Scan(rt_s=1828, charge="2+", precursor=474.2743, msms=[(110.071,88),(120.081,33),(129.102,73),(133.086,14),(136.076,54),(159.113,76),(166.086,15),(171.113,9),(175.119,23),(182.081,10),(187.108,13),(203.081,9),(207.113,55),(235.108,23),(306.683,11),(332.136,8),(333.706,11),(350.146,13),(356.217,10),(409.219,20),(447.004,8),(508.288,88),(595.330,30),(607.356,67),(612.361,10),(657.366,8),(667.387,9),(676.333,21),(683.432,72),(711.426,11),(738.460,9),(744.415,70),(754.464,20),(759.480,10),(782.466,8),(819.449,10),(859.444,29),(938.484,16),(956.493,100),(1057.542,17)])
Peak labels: 120.081 [F immonium], 166.086 [y1], 306.683 [b5 2+], 356.217 [b6 2+], 595.330 [b5-NH3], 612.361 [b5], 683.432 [a6], 711.426 [b6], 754.464 [a7], 782.466 [b7], 819.449 [y7]
Ranking:
1) KQRAQVAF	90%
Modifications: none; Precursor mass error: -0.8 ppm; Share of listed intensity explained: 20%; Protein match: Erbin (ERBIN, Q96RT1); Organism: Homo sapiens
Looks chimeric with: KSFTPDHVVYAR/3 at m/z 473.92, with 175.119 [y1], 409.219 [y3], 508.288 [y4], 607.356 [y5], 676.333 [b6], 744.415 [y6], 859.444 [y7], 956.493 [y8], 1057.542 [y9]

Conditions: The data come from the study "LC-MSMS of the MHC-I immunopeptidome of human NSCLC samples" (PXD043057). Sampled organism(s): Homo sapiens. Sample details: material: lung tumor tissue; clinical group: non-small cell lung carcinoma; extract: MHC class I immunoprecipitation (W6/32), eluted peptides. Undigested sample; no protease applied. The instrument in this experiment was orbitrap.